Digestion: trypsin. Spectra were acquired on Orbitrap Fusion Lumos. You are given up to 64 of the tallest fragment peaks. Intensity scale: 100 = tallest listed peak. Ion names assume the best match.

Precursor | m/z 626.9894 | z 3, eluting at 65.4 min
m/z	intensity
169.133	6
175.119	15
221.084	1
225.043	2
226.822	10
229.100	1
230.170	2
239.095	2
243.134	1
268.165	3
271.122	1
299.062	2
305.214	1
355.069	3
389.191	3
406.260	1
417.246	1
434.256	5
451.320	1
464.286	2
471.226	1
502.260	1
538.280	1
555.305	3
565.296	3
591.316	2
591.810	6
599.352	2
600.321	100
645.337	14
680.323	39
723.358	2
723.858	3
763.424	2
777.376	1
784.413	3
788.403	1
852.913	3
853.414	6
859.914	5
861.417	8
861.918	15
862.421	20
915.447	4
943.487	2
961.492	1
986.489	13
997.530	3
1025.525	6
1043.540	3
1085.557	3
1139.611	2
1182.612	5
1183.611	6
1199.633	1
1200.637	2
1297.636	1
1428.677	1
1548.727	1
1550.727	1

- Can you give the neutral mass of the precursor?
  Neutral mass: 1877.946 Da; formula: (m/z − 1.00728) × 3.

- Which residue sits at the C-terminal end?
  Arginine (R).

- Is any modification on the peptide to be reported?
  Yes. What should be reported: a TMTpro tag on the N-terminus.

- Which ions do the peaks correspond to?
  y10^2 600.321
b3 680.323
y1 175.119
y5 645.337
y8-17 986.489
y10-17^2 591.810
y10-17 iso1 1183.611
y10-17 1182.612
b1 434.256
y7-17 915.447
y6-17 784.413
y12^2 iso1 723.858
b2 565.296
y9-17 1085.557
internal-PVAMR 555.305
internal-PVA 268.165
y12^2 723.358
y10 iso1 1200.637
y10-18^2 591.316
a1 406.260
b4 777.376
y10 1199.633
y11-17 1297.636
y8^2 502.260
b11^2 788.403
y12-17 1428.677
cleaved tag 305.214
internal-LE 243.134
y3 417.246
internal-PMLE 471.226
internal-PM 229.100

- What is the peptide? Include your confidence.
  (+304.21)-EMDPVAMRPMLER (high)

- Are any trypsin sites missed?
  No missed sites.

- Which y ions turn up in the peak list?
  y1, y3, y5, y8, y10 and y12.

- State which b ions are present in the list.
  b1, b2, b3, b4 and b11.